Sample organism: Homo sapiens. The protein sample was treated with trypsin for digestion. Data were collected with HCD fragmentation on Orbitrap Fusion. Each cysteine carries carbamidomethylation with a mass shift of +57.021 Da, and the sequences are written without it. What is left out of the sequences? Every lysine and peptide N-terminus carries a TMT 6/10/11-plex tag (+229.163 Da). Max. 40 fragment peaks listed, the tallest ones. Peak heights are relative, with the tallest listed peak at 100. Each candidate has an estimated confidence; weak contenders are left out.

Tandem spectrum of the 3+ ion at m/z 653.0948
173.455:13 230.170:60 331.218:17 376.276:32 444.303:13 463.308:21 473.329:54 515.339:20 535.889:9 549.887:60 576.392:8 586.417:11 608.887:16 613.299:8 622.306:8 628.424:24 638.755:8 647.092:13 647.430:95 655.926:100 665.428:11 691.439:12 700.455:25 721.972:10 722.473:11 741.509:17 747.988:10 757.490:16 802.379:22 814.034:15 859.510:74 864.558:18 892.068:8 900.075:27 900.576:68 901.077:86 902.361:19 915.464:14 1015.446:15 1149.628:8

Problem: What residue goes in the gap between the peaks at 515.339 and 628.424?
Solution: The step is 113.085; leucine or isoleucine (L/I) has residue mass 113.084 and matches it.

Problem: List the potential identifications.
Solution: TLALIKPDAISK
Chance of being right: 99%
Not ruled out: none found

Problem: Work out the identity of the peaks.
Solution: 230.170: whole tag, 331.218: b1, 376.276: y1, 444.303: b2, 463.308: y2, 515.339: b3, 549.887: b6++, 576.392: y3, 608.887: y7++, 628.424: b4, 647.092: precursor-H2O+++, 647.430: y4, 655.926: b8++, 665.428: y8++, 691.439: b9++, 721.972: y9++, 722.473: y9++ 13C, 741.509: b5, 747.988: b10++, 757.490: y10++, 814.034: y11++, 859.510: y6

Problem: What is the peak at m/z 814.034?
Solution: m/z 814.034 represents y11++, namely the last 11 residues (LALIKPDAISK), charge 2+.

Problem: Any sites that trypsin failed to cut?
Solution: None were missed.